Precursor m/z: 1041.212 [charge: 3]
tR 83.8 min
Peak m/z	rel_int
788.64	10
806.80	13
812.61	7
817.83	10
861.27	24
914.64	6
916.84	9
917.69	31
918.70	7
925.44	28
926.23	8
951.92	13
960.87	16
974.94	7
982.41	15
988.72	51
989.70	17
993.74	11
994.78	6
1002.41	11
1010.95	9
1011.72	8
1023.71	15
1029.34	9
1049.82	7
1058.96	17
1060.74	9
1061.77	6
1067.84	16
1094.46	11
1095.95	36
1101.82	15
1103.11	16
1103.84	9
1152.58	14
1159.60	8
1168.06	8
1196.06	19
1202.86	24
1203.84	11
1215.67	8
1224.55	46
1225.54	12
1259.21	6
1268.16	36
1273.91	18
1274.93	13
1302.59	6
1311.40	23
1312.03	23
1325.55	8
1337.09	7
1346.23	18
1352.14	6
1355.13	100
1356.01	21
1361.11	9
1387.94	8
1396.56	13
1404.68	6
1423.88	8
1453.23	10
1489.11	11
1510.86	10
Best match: LSNVSSSGSINLLESPQLATLAEDVTAALAK + a sodium ion in place of a proton (+21.982 Da) (site open)
Reliability: very likely
Protein match: Microtubule-associated protein 2 (Map2, P20357)
Protein's organism: Mus musculus
Observed mass: 3120.614 Da
Assigned peaks:
y8: 788.64
y16++: 806.80
b10-H2O: 914.64
y9: 917.69
y9 iso1: 918.70
b19++: 960.87
y19++: 982.41
y10: 988.72
y10 iso1: 989.70
b20-H2O++: 1002.41
b21++: 1067.84
b22-H2O++: 1094.46
y21++: 1095.95
y11: 1101.82
y22++: 1152.58
b23++: 1168.06
y23++: 1196.06
y12: 1202.86
y12 iso1: 1203.84
y24++: 1224.55
y25++: 1268.16
y13: 1273.91
y26++: 1311.40
b26++: 1325.55
y27++: 1355.13
b27++: 1361.11
b28++: 1396.56
y28++: 1404.68
b14: 1423.88
b15: 1510.86

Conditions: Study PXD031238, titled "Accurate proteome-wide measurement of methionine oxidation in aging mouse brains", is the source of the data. Material from Mus musculus was analysed. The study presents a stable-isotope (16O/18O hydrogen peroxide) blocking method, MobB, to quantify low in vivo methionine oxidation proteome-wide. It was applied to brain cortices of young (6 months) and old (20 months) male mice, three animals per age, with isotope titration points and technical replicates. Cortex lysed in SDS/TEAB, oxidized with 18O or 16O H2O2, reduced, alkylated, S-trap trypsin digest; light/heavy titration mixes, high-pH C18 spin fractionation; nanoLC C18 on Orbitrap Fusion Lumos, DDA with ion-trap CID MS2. The sample: strain: C57BL/6; material: brain cortex. Enzymatic digestion was performed using trypsin. Instrument = Orbitrap Fusion Lumos; fragmentation = CID. Fragment m/z values are accurate only to about 0.5.